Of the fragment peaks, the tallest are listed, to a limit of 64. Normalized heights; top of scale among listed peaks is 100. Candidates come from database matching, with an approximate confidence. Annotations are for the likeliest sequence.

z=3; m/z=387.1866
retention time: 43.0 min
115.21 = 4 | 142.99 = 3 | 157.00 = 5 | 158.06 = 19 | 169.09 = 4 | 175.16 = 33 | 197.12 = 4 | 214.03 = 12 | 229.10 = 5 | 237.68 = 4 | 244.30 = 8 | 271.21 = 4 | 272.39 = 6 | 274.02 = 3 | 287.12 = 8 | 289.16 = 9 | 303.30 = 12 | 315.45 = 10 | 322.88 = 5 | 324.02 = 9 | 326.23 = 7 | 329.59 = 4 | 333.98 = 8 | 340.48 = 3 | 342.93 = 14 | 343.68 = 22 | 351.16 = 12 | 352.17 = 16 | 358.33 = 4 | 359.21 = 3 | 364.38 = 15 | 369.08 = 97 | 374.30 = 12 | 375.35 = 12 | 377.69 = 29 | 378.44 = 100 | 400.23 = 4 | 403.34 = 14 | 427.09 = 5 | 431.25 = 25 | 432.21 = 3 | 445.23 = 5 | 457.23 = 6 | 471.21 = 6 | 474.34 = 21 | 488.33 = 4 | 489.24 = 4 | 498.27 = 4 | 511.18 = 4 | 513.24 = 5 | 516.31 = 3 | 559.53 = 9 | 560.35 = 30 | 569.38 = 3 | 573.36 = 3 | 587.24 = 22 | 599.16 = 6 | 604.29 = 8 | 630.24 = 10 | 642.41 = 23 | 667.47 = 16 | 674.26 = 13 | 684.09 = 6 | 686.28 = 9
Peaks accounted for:
175.16	y(1)
289.16	y(3)
403.34	y(4)
474.34	y(5)
573.36	y(6)
322.88	y(7)++
358.33	y(8)++
115.21	b(2)
374.30	b(5)
445.23	b(6)
516.31	b(7)
587.24	b(8)
686.28	b(9)
343.68	b(9)++
Putative IDs:
* GGDSGAAAVANGGR: 99%
Molecular formula: C44H74N18O19
Calculated monoisotopic mass: 1158.5378 Da
Explained intensity: 21%
Bonds covered: 9 of 13
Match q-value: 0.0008
Protein match: Major ampullate spidroin 3B variant 2 (MaSp3B2, A0A8X7BMF5)
Organism: Trichonephila clavipes
Precursor neutral mass: 1158.538 Da
Residues whose order the peaks leave open: D3-G5

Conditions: The biological material was derived from Trichonephila clavipes. The sample: material: dragline silk. Proteins were subjected to digestion with trypsin. Recorded on LTQ Orbitrap. Fragment tolerance: 0.5 m/z.